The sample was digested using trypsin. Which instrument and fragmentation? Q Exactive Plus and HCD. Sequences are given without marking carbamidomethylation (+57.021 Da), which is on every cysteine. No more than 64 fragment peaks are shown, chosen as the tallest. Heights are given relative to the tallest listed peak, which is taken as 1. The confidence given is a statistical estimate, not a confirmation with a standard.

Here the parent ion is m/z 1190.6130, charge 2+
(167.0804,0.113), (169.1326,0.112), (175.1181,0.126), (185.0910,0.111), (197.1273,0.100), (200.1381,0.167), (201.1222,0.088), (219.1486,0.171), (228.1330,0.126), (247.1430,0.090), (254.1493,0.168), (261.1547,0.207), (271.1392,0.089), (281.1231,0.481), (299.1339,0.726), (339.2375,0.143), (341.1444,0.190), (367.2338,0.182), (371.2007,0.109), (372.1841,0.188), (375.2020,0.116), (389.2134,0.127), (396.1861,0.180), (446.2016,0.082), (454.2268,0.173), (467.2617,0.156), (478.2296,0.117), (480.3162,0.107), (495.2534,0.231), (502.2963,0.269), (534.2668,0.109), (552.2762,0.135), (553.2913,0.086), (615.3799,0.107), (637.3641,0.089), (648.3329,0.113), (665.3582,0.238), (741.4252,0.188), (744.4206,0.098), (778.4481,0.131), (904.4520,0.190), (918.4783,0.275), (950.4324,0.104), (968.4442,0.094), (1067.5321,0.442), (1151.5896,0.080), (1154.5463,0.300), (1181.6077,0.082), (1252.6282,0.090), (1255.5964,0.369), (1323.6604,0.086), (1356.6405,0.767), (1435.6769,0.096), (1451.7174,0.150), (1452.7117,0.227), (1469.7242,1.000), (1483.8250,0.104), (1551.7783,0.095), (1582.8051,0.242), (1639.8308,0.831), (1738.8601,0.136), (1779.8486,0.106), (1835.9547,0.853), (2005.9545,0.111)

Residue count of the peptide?
The peptide is 21 residues long.

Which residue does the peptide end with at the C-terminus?
Lysine (K)

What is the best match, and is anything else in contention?
FVPSNPVGILTTSYCELLQNK - 0.99

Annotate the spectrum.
{"int PS-H2O": 167.0804, "int VP-CO": 169.1326, "int PS": 185.0910, "int VP": 197.1273, "a2": 219.1486, "b2": 247.1430, "int PVG": 254.1493, "y2": 261.1547, "int PSN-H2O": 281.1231, "int PSN": 299.1339, "int PVGI": 367.2338, "y3-H2O": 371.2007, "y3-NH3": 372.1841, "y3": 389.2134, "int PSNP": 396.1861, "int PVGIL": 480.3162, "int PSNPV": 495.2534, "y4": 502.2963, "int PSNPVG": 552.2762, "y5": 615.3799, "y6": 744.4206, "y7": 904.4520, "y16++": 918.4783, "y9": 1154.5463, "precursor-H2O++": 1181.6077, "y10": 1255.5964, "y11": 1356.6405, "y12-H2O": 1451.7174, "y12-H2O iso1": 1452.7117, "y12": 1469.7242, "y13": 1582.8051, "y14": 1639.8308, "y16": 1835.9547}

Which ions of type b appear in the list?
b2.

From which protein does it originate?
Protein phosphatase PTC7 homolog (Pptc7, Q6NVE9), residues 116 to 136.